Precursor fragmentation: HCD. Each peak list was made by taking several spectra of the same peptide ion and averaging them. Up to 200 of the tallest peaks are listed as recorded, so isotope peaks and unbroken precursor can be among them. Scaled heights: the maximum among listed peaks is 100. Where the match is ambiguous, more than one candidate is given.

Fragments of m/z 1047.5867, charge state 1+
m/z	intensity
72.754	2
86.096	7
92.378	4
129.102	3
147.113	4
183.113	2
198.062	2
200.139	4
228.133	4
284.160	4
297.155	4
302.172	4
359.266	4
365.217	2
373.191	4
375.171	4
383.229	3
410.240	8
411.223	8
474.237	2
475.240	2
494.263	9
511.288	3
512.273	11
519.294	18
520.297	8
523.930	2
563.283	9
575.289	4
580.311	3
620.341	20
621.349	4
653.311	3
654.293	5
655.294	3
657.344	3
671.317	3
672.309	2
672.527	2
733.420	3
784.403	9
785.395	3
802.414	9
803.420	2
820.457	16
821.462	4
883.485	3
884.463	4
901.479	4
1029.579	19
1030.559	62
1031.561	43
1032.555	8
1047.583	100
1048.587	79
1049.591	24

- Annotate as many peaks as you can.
  - 147.113: y1 +K
- 359.266: y3 +LV
- 519.294: y4 +C[Carbamidomethyl]
- 620.341: y5 +T
- 733.420: y6 +L
- 820.457: y7 +S
- 228.133: b2 +QV
- 802.414: b7
- 901.479: b8 +V
- 129.102: y1-18
- 410.240: b4-18
- 411.223: b4-17
- 511.288: b5-18
- 512.273: b5-17
- 671.317: b6-18
- 784.403: b7-18
- 200.139: a2
- 1029.579: parent-18
- 1030.559: parent-17
- 1047.583: parent
- 284.160: internal SLT-18
- 302.172: internal SLT
- 373.191: internal C[Carbamidomethyl]LV
- 375.171: internal LTC[Carbamidomethyl]
- 474.237: internal TC[Carbamidomethyl]LV
- 86.096: imm(L/I)
- 520.297: y4 13C
- 621.349: y5 13C
- 672.309: b6-18 13C
- 785.395: b7-18 13C
- 803.420: b7 13C
- 821.462: y7 13C
- 1031.561: parent-17 13C
- 1032.555: parent-17 13C2
- 1048.587: parent 13C
- 1049.591: parent 13C2

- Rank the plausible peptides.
  QVSLTC[Carbamidomethyl]LVK (confidence 0.99)

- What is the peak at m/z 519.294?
  At m/z 519.294: y4, corresponding to the last 4 residues (CLVK), charge 1+.

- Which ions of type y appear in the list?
  y1, y3, y4, y5, y6 and y7.

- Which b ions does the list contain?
  b2, b7 and b8.